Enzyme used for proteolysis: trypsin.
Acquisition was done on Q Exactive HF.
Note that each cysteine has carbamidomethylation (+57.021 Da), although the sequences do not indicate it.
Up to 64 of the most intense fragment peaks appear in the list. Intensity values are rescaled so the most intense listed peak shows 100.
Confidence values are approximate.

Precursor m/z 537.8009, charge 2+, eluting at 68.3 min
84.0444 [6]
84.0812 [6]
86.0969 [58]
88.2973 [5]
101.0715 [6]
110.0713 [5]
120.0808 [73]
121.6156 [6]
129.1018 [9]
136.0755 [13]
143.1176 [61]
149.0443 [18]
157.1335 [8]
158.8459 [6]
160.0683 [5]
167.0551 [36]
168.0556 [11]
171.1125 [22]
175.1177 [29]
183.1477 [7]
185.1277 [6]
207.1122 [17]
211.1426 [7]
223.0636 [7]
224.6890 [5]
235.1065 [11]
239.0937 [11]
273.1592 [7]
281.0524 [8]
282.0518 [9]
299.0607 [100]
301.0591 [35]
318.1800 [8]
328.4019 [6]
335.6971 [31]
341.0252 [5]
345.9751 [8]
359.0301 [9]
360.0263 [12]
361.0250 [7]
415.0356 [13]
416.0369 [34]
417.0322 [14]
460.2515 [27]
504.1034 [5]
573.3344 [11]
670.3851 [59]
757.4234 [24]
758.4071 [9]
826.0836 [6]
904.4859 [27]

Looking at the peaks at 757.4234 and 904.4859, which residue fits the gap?
Gap: 147.0625 | Match: phenylalanine (F) | Residue mass: 147.0684

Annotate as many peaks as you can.
y1 +R 175.1177 | y4 +GLD 460.2515 | y5 +L 573.3344 | y6 +P 670.3851 | y6++ 335.6971 | y7 +S 757.4234 | y8 +F 904.4859 | b2 +GI 171.1125 | b3 +F 318.1800 | a2 143.1176 | int PL-CO 183.1477 | int FS-CO 207.1122 | int PL 211.1426 | int FS 235.1065 | immonium L/I 86.0969 | immonium F 120.0808

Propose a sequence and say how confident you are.
GIFSPLGLDR
ID confidence: 99%

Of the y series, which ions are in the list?
y1, y4, y5, y6, y7 and y8.

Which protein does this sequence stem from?
AB hydrolase-1 domain-containing protein (ASPBRDRAFT_118648, A0A1L9UTB7), residues 393 to 402.

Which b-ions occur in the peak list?
b2 and b3.

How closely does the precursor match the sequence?
The expected m/z is 537.8007, making the error +0.3 ppm.